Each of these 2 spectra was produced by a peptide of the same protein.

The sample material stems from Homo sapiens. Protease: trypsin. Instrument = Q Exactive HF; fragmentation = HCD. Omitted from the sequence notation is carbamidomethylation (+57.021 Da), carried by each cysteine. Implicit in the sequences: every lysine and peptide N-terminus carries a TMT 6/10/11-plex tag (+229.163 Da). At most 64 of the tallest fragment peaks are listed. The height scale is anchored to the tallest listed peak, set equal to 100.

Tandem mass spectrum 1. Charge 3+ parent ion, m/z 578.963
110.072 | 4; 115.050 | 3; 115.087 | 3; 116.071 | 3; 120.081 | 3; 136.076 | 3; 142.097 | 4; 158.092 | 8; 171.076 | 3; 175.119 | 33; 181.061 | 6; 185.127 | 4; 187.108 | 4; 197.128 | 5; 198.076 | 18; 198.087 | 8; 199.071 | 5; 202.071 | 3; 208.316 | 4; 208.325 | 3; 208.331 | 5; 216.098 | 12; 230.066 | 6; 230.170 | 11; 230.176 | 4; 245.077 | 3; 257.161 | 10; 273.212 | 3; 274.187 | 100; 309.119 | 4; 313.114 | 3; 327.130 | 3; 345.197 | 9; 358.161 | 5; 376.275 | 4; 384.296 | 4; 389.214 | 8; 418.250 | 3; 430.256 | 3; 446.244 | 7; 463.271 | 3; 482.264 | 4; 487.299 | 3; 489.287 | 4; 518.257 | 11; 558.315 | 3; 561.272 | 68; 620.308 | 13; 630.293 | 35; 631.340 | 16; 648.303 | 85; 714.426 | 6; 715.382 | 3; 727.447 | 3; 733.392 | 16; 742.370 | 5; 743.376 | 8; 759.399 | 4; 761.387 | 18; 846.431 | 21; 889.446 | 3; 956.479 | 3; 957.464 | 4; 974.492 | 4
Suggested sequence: DTDSLQSQIEDVR [0.99]
Fragment ions:
- y1-NH3, 158.092
- y1, 175.119
- internal QS-H2O, 198.087
- internal QS, 216.098
- tag ion, 230.170
- internal ED, 245.077
- y2-NH3, 257.161
- y2, 274.187
- b1, 345.197
- internal IED, 358.161
- y3, 389.214
- a2, 418.250
- b2, 446.244
- y4, 518.257
- b3, 561.272
- a4, 620.308
- b4-H2O, 630.293
- y5, 631.340
- b4, 648.303
- a5, 733.392
- y6-NH3, 742.370
- b5-H2O, 743.376
- y6, 759.399
- b5, 761.387
- y7, 846.431
- b6, 889.446
- y8-H2O, 956.479
- y8-NH3, 957.464
- y8, 974.492

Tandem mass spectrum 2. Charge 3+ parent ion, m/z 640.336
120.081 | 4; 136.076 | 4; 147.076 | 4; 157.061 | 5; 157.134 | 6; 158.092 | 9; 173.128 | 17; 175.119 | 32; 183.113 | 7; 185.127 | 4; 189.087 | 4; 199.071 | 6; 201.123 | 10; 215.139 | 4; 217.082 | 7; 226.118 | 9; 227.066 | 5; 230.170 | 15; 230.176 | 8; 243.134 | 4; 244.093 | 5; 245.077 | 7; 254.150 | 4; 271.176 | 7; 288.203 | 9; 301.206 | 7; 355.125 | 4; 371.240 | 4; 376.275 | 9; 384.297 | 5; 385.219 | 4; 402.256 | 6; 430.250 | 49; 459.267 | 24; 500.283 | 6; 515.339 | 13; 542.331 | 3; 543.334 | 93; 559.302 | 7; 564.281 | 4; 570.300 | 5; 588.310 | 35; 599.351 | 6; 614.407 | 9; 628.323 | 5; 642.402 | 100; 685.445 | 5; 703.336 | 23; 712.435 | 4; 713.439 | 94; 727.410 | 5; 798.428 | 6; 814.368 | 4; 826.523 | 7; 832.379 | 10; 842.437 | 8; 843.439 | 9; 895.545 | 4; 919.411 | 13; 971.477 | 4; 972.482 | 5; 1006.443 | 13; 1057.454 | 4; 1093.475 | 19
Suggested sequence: AELVAISSSEDEGNLR [0.99]
Fragment ions:
- internal AI-CO, 157.134
- y1-NH3, 158.092
- internal IS-CO, 173.128
- y1, 175.119
- internal IS-H2O, 183.113
- internal AI, 185.127
- internal SE-CO, 189.087
- internal SE-H2O, 199.071
- internal IS, 201.123
- internal EL-CO, 215.139
- internal SE, 217.082
- internal ED-H2O, 227.066
- tag ion, 230.170
- internal EL, 243.134
- internal ED, 245.077
- y2-NH3, 271.176
- y2, 288.203
- b1, 301.206
- y3-NH3, 385.219
- a2, 402.256
- b2, 430.250
- y4, 459.267
- a3, 515.339
- b3, 543.334
- y5-H2O, 570.300
- y5, 588.310
- a4, 614.407
- b4, 642.402
- a5, 685.445
- y6, 703.336
- b5, 713.439
- y7-H2O, 814.368
- b6, 826.523
- y7, 832.379
- b7-H2O, 895.545
- y8, 919.411
- y9, 1006.443
- y10, 1093.475

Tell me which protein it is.
Microtubule-actin cross-linking factor 1, isoforms 1/2/3/4/5 (MACF1, Q9UPN3).